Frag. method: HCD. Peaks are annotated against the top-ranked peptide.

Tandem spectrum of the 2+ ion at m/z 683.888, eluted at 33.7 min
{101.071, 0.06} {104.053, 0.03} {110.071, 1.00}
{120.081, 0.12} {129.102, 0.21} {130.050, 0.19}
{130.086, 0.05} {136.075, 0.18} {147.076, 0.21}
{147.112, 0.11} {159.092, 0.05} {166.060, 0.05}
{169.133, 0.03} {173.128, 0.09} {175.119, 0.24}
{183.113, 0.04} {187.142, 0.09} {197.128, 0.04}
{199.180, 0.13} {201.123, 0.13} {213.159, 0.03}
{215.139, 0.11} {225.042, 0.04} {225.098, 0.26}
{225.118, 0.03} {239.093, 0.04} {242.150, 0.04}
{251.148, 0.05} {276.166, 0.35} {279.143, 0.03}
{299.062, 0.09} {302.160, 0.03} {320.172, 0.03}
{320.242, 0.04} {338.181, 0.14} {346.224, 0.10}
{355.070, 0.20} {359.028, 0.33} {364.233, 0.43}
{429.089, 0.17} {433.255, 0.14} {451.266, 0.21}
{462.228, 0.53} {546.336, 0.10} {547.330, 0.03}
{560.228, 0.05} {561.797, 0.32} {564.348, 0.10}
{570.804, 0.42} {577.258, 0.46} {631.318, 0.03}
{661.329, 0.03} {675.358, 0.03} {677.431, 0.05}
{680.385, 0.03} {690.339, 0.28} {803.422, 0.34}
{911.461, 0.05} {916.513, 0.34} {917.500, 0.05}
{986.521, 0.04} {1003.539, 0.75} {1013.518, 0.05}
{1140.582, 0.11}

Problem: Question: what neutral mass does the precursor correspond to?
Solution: M = (m/z − 1.00728) × 2 = 1365.761 Da.

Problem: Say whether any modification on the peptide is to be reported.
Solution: Yes, specifically deamidation on N8.

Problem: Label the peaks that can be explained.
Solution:
- 175.119: y1 +R
- 276.166: y2 +T
- 462.228: y4 +GE
- 577.258: y5 +N(deam)
- 690.339: y6 +L
- 803.422: y7 +L
- 916.513: y8 +I
- 1003.539: y9 +S
- 570.804: y10^2 +H
- 364.233: b3 +ILH
- 451.266: b4 +S
- 564.348: b5 +I
- 677.431: b6 +L
- 560.228: y5-NH3
- 986.521: y9-NH3
- 561.797: y10-H2O^2
- 346.224: b3-H2O
- 433.255: b4-H2O
- 546.336: b5-H2O
- 199.180: a2
- 173.128: internal SI-CO
- 183.113: internal SI-H2O
- 201.123: internal SI
- 225.098: internal HS
- 251.148: internal LH
- 320.172: internal LHS-H2O
- 338.181: internal LHS
- 110.071: immonium H

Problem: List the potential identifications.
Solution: ILHSILLN(deam)GETR, probability 99%